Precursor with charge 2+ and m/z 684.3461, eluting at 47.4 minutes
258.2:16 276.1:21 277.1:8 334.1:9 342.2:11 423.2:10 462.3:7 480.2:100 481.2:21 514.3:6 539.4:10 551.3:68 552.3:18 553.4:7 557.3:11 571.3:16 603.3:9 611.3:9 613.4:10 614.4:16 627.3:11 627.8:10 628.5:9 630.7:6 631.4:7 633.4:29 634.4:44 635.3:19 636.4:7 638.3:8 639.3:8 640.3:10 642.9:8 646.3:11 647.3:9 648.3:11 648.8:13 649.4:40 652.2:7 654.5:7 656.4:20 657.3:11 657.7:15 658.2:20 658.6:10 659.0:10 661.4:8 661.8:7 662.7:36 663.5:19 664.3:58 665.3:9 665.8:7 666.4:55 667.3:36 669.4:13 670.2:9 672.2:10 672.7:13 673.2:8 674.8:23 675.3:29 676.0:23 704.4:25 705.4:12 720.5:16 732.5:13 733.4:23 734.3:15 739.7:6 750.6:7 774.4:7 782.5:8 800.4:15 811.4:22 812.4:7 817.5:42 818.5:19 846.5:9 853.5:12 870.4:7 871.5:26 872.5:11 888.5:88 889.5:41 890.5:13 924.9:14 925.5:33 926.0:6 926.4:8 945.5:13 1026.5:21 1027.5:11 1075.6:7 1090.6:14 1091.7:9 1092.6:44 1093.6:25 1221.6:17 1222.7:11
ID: EIVTNFLAGFE(cam)A, outside chance
Matched peaks: 258.2 [y2-H2O], 276.1 [y2], 342.2 [b3], 423.2 [y3], 462.3 [y4-H2O], 480.2 [y4], 481.2 [y4 isotope], 539.4 [b5-H2O], 551.3 [y5], 552.3 [y5 isotope], 557.3 [b5], 646.3 [y6-H2O], 664.3 [y6], 665.3 [y6 isotope], 675.3 [precursor-H2O 2+], 704.4 [b6], 705.4 [b6 isotope], 800.4 [b7-NH3], 811.4 [y7], 812.4 [y7 isotope], 817.5 [b7], 818.5 [b7 isotope], 870.4 [b8-H2O], 871.5 [b8-NH3], 872.5 [b8-NH3 isotope], 888.5 [b8], 889.5 [b8 isotope], 925.5 [y8], 945.5 [b9], 1026.5 [y9], 1027.5 [y9 isotope], 1075.6 [b10-NH3], 1092.6 [b10], 1093.6 [b10 isotope], 1221.6 [y11-NH3], 1222.7 [y11-NH3 isotope]

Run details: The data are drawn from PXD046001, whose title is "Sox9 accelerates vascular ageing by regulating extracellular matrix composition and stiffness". The sample was prepared from Homo sapiens. Sample details: strain: primary aortic vascular smooth muscle cells; material: decellularized extracellular matrix; genotype: Sox9 overexpression; treatment: EGFP-CMV-Sox9 adenovirus; cell state: young (early passage). Digest: trypsin. The peptides were measured on Orbitrap Fusion Lumos. The fragment scans are low resolution (about ±0.5 m/z).